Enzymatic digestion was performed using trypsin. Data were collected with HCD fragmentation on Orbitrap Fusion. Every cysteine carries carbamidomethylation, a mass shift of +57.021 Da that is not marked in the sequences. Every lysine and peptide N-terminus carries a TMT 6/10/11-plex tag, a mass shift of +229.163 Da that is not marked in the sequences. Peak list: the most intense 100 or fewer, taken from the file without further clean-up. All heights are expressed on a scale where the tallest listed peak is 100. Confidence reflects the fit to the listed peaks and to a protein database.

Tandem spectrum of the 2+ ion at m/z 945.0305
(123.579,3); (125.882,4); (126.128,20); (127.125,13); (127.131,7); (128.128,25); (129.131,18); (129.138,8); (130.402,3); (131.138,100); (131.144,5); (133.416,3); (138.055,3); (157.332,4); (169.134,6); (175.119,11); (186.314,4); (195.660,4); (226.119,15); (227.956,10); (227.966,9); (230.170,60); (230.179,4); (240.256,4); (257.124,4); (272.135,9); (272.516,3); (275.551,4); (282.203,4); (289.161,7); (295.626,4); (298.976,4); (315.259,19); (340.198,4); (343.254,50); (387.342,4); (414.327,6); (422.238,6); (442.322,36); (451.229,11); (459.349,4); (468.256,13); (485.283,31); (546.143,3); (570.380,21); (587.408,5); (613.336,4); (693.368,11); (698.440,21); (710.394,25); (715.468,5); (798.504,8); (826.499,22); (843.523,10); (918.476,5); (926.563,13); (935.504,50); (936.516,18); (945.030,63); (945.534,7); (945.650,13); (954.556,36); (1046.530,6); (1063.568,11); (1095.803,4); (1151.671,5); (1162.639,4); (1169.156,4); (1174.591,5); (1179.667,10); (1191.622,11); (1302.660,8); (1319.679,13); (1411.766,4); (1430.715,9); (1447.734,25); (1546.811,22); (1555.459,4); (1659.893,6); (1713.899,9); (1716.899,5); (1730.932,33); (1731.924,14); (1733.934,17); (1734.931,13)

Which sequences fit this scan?
LVQQQQPQPQPVNR, 99%

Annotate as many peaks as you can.
131.138: reporter ion
945.030: precursor 2+
230.170: tag ion
935.504: y8
343.254: b1
442.322: b2
954.556: b6
485.283: y4
710.394: y6
128.128: reporter ion
1447.734: y12
826.499: b5
1546.811: y13
570.380: b3
698.440: b4
126.128: reporter ion
315.259: a1
129.131: reporter ion
226.119: internal-QP
1319.679: y11
468.256: y8 2+
127.125: reporter ion
926.563: a6
175.119: y1
451.229: internal-QPQP
1191.622: y10
1063.568: y9
693.368: y6-NH3
1179.667: b8
1430.715: y12-NH3
272.135: y2-NH3
798.504: a5
129.138: reporter ion
1302.660: y11-NH3
945.534: precursor 2+ M+1
289.161: y2
127.131: reporter ion
414.327: a2
422.238: internal-PQPV
1046.530: y9-NH3
131.144: reporter ion
1174.591: y10-NH3
918.476: y8-NH3
1151.671: a8
613.336: y5
257.124: internal-QQ
1162.639: b8-NH3

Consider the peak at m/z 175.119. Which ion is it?
The identity of the m/z 175.119 peak is y1: the last residue (R), charge 1+.

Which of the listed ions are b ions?
b1, b2, b3, b4, b5, b6 and b8.

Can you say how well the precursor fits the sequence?
-0.9 ppm, based on a calculated m/z of 945.0314.